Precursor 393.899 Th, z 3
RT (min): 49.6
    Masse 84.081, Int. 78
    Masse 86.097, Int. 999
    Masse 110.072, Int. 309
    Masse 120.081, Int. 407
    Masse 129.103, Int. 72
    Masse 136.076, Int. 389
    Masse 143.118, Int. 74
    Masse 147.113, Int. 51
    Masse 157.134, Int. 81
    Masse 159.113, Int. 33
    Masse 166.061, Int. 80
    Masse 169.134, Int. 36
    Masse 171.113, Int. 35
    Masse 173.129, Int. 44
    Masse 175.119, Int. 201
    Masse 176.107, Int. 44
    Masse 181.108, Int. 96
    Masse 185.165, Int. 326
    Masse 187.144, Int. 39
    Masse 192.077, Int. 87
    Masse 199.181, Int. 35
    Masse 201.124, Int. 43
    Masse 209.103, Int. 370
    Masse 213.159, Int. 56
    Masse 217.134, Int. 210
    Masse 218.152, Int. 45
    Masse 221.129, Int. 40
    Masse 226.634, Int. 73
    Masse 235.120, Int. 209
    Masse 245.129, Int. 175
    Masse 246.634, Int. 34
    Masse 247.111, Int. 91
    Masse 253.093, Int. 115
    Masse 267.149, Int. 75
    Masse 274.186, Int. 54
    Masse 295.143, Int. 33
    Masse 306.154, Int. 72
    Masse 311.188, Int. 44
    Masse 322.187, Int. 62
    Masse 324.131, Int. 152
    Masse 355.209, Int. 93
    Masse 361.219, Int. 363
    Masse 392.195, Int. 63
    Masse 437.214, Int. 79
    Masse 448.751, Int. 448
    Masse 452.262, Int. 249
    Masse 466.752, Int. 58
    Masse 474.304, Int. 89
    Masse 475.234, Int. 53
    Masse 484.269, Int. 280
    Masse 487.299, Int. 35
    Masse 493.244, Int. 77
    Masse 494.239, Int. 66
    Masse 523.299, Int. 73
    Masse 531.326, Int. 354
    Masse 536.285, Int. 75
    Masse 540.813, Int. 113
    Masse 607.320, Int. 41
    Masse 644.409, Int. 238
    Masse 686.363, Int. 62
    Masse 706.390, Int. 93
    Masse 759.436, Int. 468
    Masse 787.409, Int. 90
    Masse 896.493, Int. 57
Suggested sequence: VIAHDLGISVR
Est. probability: 0.99
Elemental formula: C52H90N16O15 | Monoisotopic mass: 1178.6772 Da | Intensity explained: 62% | Backbone bonds with an ion: 10 of 10 | Measured neutral mass: 1178.675 Da
Identified fragments:
m/z 175.119: y1+
m/z 274.186: y2+
m/z 361.219: y3+
m/z 474.304: y4+
m/z 531.326: y5+
m/z 644.409: y6+
m/z 759.436: y7+
m/z 896.493: y8+
m/z 448.751: y8++
m/z 484.269: y9++
m/z 540.813: y10++
m/z 213.159: b2+
m/z 536.285: b5+
m/z 706.390: b7+
m/z 185.165: a2+
m/z 143.118: int LG-CO
m/z 171.113: int LG
m/z 173.129: int IS-CO
m/z 181.108: int AH-CO
m/z 201.124: int IS
m/z 209.103: int AH
m/z 253.093: int HD
m/z 322.187: int IAH
m/z 324.131: int AHD
m/z 437.214: int IAHD
m/z 86.097: immonium L/I
m/z 110.072: immonium H

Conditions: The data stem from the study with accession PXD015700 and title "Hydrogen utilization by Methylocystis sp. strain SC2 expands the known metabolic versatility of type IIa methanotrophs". The sample material stems from Methylocystis hydrogenophila. Sample conditions: strain: SC2; material: cells. The digestion used trypsin. Mass spectrometer used: Q Exactive.